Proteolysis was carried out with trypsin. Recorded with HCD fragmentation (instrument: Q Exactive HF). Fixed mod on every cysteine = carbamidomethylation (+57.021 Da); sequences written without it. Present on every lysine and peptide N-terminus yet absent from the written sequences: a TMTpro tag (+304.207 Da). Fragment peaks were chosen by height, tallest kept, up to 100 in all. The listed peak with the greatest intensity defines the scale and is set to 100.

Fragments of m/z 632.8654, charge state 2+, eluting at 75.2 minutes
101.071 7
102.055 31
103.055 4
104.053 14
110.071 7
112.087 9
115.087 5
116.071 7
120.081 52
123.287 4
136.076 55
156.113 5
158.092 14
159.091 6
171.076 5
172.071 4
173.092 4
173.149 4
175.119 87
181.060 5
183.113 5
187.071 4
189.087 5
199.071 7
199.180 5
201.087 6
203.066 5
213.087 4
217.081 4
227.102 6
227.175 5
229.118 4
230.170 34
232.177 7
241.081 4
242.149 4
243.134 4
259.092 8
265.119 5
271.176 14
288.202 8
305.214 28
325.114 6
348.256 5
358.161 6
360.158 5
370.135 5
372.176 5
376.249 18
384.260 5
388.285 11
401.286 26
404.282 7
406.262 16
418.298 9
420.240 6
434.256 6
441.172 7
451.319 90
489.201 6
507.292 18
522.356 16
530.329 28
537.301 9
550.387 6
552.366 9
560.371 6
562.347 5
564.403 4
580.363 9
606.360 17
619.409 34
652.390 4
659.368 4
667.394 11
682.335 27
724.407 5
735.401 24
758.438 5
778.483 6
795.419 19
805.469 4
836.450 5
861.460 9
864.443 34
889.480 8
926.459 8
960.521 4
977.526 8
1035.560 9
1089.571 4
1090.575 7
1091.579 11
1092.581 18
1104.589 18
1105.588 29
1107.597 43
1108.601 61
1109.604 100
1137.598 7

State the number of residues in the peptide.
Number of residues: 8.

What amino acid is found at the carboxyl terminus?
Arginine, i.e. R.

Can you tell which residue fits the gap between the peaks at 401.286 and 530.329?
Gap of 129.043 observed, consistent with residue mass 129.043 for glutamate (E).

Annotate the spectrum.
y1 +R = 175.119, y2 +L = 288.202, y3 +L = 401.286, y4 +E = 530.329, y5 +E = 659.368, y6 +V = 758.438, y7 +M = 889.480, b1 +A = 376.249, b2 +M = 507.292, b3 +V = 606.360, b4 +E = 735.401, b5 +E = 864.443, b6 +L = 977.526, y1-NH3 = 158.092, y2-NH3 = 271.176, y3-NH3 = 384.260, a1 = 348.256, a5 = 836.450, internal VEE = 358.161, internal MVE = 360.158, internal EEL = 372.176, internal MVEE = 489.201, imm. E = 102.055, imm. M = 104.053, imm. R-NH3 = 112.087, cleaved tag = 305.214

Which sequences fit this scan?
AMVEELLR (0.99)

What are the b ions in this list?
b1, b2, b3, b4, b5 and b6.